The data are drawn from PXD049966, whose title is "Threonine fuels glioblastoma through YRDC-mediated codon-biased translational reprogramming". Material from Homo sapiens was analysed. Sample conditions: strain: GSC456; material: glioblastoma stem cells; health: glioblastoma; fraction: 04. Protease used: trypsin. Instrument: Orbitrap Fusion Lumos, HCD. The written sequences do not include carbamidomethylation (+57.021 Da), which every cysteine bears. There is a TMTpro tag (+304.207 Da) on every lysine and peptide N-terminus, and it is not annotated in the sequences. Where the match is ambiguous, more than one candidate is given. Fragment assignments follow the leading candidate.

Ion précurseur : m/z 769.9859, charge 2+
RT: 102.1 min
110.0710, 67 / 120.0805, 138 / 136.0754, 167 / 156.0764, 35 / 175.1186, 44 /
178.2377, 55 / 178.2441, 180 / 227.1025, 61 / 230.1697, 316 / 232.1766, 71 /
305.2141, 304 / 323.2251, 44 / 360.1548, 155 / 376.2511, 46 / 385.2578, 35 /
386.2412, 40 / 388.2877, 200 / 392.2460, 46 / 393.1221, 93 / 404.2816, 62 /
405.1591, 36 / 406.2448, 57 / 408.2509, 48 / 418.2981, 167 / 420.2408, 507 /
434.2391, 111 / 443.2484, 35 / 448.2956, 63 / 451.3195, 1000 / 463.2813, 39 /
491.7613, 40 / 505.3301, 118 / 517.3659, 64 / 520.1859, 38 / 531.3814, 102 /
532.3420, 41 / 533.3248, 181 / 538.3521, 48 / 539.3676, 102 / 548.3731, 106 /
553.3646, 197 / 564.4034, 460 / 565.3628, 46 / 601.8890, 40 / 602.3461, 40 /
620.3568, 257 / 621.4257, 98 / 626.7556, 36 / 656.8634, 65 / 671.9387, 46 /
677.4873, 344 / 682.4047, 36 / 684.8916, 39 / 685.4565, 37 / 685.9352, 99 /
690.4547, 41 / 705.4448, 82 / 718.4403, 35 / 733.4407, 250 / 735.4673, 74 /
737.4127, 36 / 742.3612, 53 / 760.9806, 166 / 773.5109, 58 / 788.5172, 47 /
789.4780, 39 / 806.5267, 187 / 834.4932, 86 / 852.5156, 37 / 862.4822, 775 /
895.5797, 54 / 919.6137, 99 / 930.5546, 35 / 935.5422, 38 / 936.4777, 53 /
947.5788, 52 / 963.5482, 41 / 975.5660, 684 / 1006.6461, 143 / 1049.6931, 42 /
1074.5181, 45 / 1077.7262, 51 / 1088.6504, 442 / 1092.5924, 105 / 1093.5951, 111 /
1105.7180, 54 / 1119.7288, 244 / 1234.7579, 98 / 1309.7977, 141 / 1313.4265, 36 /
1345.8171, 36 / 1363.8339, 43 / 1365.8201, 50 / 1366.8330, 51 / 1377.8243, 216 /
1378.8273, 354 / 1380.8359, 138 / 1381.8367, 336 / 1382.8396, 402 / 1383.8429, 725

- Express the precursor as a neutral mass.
  Taking the proton mass 1.00728 off the m/z and then multiplying by 2 gives 1537.957 Da.

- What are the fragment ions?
  y(1): 451.3195
y(2): 564.4034
y(3): 677.4873
y(4): 806.5267
y(5): 919.6137
y(6): 1006.6461
y(7): 1119.7288
b(1): 420.2408
b(2): 533.3248
b(3): 620.3568
b(4): 733.4407
b(5): 862.4822
b(6): 975.5660
b(7): 1088.6504
y(4)-18: 788.5172
b(3)-18: 602.3461
a(1): 392.2460
a(2): 505.3301
a(4): 705.4448
a(5): 834.4932
a(6): 947.5788
prec-18^2+: 760.9806
int. LSLE: 443.2484
whole tag: 305.2141

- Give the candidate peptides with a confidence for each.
  - DLSLEIIK, 99%

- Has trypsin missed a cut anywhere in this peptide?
  Missed cleavages: none.

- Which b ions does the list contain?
  b1, b2, b3, b4, b5, b6 and b7.

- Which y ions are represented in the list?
  y1, y2, y3, y4, y5, y6 and y7.

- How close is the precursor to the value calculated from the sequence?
  The theoretical value, m/z 769.9861, yields a relative error of -0.3 ppm.